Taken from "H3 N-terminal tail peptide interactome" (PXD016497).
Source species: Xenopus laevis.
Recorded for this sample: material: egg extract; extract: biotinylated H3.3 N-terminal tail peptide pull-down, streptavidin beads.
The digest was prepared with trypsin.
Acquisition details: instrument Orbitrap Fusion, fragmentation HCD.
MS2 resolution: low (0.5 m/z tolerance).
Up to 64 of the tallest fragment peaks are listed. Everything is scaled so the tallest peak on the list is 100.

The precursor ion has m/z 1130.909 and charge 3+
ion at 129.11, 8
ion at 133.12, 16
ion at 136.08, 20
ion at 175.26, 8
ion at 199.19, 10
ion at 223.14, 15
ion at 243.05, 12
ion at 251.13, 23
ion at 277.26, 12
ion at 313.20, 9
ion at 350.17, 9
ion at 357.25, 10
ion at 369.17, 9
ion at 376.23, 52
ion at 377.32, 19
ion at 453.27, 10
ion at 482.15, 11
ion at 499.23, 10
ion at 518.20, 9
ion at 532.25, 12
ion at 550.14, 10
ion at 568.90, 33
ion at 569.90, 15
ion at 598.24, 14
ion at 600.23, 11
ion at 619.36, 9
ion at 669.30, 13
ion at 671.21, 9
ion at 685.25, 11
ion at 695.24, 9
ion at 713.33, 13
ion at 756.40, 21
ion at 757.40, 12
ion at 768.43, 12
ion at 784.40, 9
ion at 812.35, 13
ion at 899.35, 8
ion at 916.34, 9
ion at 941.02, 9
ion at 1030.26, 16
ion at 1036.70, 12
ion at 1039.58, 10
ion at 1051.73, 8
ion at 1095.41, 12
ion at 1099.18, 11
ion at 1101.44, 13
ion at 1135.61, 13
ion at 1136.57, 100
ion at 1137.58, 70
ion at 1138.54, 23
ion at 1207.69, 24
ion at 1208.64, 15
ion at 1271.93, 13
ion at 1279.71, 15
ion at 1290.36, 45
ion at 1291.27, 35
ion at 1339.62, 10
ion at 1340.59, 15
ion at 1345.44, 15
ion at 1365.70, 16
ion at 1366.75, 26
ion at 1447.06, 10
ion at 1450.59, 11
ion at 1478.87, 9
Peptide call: SYIEGYVPSQADVAVFDALSAAPPADLFHALR
Conf.: good, 90%
Molecular formula: C156H232N38O47; Calculated monoisotopic mass: 3389.6932 Da; Matched intensity: 47%; Bond coverage: 10 of 31; Observed mass: 3389.705 Da; Order not shown by the fragments: S1-Y2, I3-G5, P8-A18, S20-A21, P24-D26, L27-R32
What each peak is:
136.08  Imm-Y
223.14  a2
251.13  b2
532.25  b5-H2O
550.14  b5
568.90  y10++
685.25  a6
695.24  b6-H2O
713.33  b6
756.40  y6
757.40  y6 iso1
784.40  a7
812.35  b7
1039.58  y9
1136.57  y10
1137.58  y10 iso1
1207.69  y11
1208.64  y11 iso1
1290.36  y25++
1339.62  y26++
1365.70  y13
1478.87  y14